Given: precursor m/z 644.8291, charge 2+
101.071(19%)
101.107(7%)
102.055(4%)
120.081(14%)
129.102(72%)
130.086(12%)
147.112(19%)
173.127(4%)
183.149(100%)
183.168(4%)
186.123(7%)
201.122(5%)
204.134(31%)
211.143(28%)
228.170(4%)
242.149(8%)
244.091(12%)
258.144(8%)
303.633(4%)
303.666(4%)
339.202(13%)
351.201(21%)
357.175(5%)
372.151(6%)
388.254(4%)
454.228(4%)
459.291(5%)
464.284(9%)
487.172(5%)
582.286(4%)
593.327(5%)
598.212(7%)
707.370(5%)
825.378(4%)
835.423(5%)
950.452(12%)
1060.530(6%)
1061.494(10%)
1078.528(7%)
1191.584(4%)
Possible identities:
#1 PLQDQNELFGK | 0.99
Theoretical neutral mass: 1287.6459 Da; Bond coverage: 10 of 10; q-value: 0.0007; Protein's organism: Homo sapiens; Order taken from the database: none
Assigned peaks:
101.071(19%) imm. Q
101.107(7%) imm. K
102.055(4%) imm. E
120.081(14%) imm. F
129.102(72%) y1-H2O
130.086(12%) y1-NH3
147.112(19%) y1
173.127(4%) ?
183.149(100%) a2
183.168(4%) ?
186.123(7%) y2-H2O
201.122(5%) ?
204.134(31%) y2
211.143(28%) b2
228.170(4%) ?
242.149(8%) LQ internal
244.091(12%) QD internal
258.144(8%) ?
303.633(4%) ?
303.666(4%) ?
339.202(13%) b3
351.201(21%) y3
357.175(5%) LQD internal
372.151(6%) QDQ internal
388.254(4%) ?
454.228(4%) b4
459.291(5%) ?
464.284(9%) y4
487.172(5%) ?
582.286(4%) b5
593.327(5%) y5
598.212(7%) ?
707.370(5%) y6
825.378(4%) b7
835.423(5%) y7
950.452(12%) y8
1060.530(6%) ?
1061.494(10%) y9-NH3
1078.528(7%) ?
1191.584(4%) y10

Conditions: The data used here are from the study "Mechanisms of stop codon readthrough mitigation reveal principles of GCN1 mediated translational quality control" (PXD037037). The study covers Caenorhabditis elegans and Homo sapiens. The study examines how metazoan cells clear proteins made by stop codon readthrough into the 3′UTR, involving the BAG6 chaperone complex and the ribosome collision sensor GCN1. Proteomics covers affinity pull-downs (GFP-Trap interactome and mRNA pull-down of a YFP reporter) from C. elegans and samples from human HEK293 cells. Cleavage enzyme: trypsin. Run on Q Exactive HF, fragmented with HCD.